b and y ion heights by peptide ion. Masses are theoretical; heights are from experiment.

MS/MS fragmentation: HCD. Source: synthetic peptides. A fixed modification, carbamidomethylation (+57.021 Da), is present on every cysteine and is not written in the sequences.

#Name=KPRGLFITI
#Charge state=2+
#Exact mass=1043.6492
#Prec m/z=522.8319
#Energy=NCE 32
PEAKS
[132.102:30] <y1>
[226.155:1] <b2>
[233.150:100] <y2>
[276.684:1] <b5^2+>
[346.234:1] <y3>
[350.219:31] <b6^2+>
[382.256:3] <b3>
[406.761:53] <b7^2+>
[439.278:2] <b4>
[457.285:41] <b8^2+>
[552.362:9] <b5>
[699.430:72] <b6>
[812.514:90] <b7>
[819.509:2] <y7>
[913.562:16] <b8>
[916.561:17] <y8>
END

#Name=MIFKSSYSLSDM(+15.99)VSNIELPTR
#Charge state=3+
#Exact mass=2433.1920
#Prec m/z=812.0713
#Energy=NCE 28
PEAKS
[175.119:19] <y1>
[245.132:27] <b2>
[276.167:14] <y2>
[373.219:88] <y3>
[486.303:48] <y4>
[615.346:78] <y5>
[630.302:22] <b11^2+>
[703.820:17] <b12^2+>
[728.430:29] <y6>
[753.354:7] <b13^2+>
[842.473:37] <y7>
[857.423:12] <b7>
[910.434:19] <b16^2+>
[929.505:100] <y8>
[944.455:16] <b8>
[1028.573:16] <y9>
[1057.539:14] <b9>
[1259.598:12] <b11>
[1290.636:13] <y11>
END

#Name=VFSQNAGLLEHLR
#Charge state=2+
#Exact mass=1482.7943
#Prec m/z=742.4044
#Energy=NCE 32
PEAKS
[175.119:48] <y1>
[247.144:79] <b2>
[288.203:30] <y2>
[334.176:12] <b3>
[419.251:3] <y7^2+>
[425.262:56] <y3>
[454.769:2] <y8^2+>
[462.235:3] <b4>
[511.791:6] <y9^2+>
[554.305:47] <y4>
[619.336:10] <y11^2+>
[647.315:5] <b6>
[667.389:59] <y5>
[780.473:20] <y6>
[837.494:100] <y7>
[908.531:49] <y8>
[1022.574:52] <y9>
[1150.633:7] <y10>
[1196.606:3] <b11>
[1237.665:22] <y11>
END

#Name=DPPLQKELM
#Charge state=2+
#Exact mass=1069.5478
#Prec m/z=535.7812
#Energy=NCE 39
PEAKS
[150.058:100] <y1>
[213.087:75] <b2>
[263.142:28] <y2>
[310.140:37] <b3>
[423.224:9] <b4>
[429.741:20] <y7^2+>
[478.268:22] <y8^2+>
[520.280:60] <y4>
[551.282:15] <b5>
[648.339:25] <y5>
[761.423:18] <y6>
[808.420:14] <b7>
[858.475:59] <y7>
[921.504:5] <b8>
END

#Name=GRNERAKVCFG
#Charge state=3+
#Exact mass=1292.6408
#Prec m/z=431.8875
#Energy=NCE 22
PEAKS
[214.130:2] <b2>
[223.108:95] <y2>
[307.162:16] <b5^2+>
[328.173:3] <b3>
[342.680:4] <b6^2+>
[383.138:16] <y3>
[406.728:25] <b7^2+>
[419.224:31] <y7^2+>
[456.262:68] <b8^2+>
[457.215:15] <b4>
[483.745:3] <y8^2+>
[536.277:100] <b9^2+>
[540.766:8] <y9^2+>
[609.812:12] <b10^2+>
[610.302:7] <y5>
[681.339:4] <y6>
END

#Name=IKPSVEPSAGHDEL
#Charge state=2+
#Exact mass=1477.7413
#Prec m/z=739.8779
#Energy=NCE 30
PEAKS
[242.186:33] <b2>
[513.230:6] <y4>
[570.252:8] <y5>
[609.809:3] <b12^2+>
[619.288:96] <y12^2+>
[641.289:5] <y6>
[654.382:6] <b6>
[674.331:7] <b13^2+>
[683.336:23] <y13^2+>
[728.321:3] <y7>
[825.374:61] <y8>
[954.416:12] <y9>
[1053.485:6] <y10>
[1140.517:11] <y11>
[1237.570:100] <y12>
END

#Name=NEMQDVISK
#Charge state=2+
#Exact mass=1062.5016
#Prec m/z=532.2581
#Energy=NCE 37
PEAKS
[147.113:41] <y1>
[234.145:100] <y2>
[244.093:92] <b2>
[347.229:58] <y3>
[375.133:76] <b3>
[446.297:28] <y4>
[561.324:35] <y5>
[618.219:3] <b5>
[689.383:37] <y6>
[820.423:43] <y7>
[949.466:4] <y8>
END

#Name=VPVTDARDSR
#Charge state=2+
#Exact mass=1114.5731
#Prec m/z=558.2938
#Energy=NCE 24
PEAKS
[175.119:2] <y1>
[197.128:2] <b2>
[262.151:100] <y2>
[296.197:1] <b3>
[302.662:4] <y5^2+>
[360.175:1] <y6^2+>
[410.699:2] <y7^2+>
[508.760:13] <y9^2+>
[512.271:7] <b5>
[604.316:7] <y5>
[719.343:1] <y6>
[854.437:99] <b8>
[941.469:1] <b9>
END